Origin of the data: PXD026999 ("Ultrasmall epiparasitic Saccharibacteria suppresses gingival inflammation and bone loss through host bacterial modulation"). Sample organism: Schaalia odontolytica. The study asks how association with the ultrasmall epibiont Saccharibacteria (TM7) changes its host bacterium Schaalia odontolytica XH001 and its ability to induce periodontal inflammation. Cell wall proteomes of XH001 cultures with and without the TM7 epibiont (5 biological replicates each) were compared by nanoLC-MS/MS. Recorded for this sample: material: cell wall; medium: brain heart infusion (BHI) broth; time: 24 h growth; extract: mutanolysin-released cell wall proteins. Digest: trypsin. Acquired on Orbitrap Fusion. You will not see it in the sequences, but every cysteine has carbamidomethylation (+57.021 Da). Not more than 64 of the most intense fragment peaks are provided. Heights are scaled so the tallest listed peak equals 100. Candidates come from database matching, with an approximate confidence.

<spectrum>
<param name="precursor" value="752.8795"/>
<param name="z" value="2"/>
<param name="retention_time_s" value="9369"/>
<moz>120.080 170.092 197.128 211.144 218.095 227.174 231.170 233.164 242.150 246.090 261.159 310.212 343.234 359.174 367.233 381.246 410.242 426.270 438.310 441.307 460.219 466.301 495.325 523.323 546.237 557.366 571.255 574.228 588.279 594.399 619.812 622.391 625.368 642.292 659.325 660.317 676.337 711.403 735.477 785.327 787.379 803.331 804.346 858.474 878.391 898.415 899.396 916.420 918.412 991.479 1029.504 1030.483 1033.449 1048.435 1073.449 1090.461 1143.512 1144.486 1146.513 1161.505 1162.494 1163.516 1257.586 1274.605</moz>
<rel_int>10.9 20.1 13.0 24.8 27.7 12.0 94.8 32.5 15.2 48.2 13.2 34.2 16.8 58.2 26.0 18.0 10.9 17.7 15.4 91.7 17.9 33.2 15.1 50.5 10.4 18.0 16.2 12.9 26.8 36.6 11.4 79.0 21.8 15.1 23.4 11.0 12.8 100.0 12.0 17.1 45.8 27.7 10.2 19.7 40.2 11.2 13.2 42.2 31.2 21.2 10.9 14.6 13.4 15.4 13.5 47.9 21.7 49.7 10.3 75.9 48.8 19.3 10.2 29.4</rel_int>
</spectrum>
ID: NMITGAAQMDGAILV
Posterior probability: 99%
Chemical formula: C63H109N17O21S2 | Monoisotopic mass: 1503.7425 Da | Error: +1.3 ppm | Matched intensity: 38% | Cleavages seen: 11 of 14 | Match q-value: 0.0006 | Observed mass: 1503.744 Da | Termini: one end was not made by the enzyme
Assignments:
218.095	a2
231.170	y2
242.150	int(GAI)
246.090	b2
359.174	b3
460.219	b4
571.255	b6-NH3
588.279	b6
642.292	b7-NH3
659.325	b7
787.379	b8
918.412	b9
1033.449	b10
1073.449	b11-NH3
1090.461	b11
1143.512	b12-H2O
1144.486	b12-NH3
1161.505	b12
1274.605	b13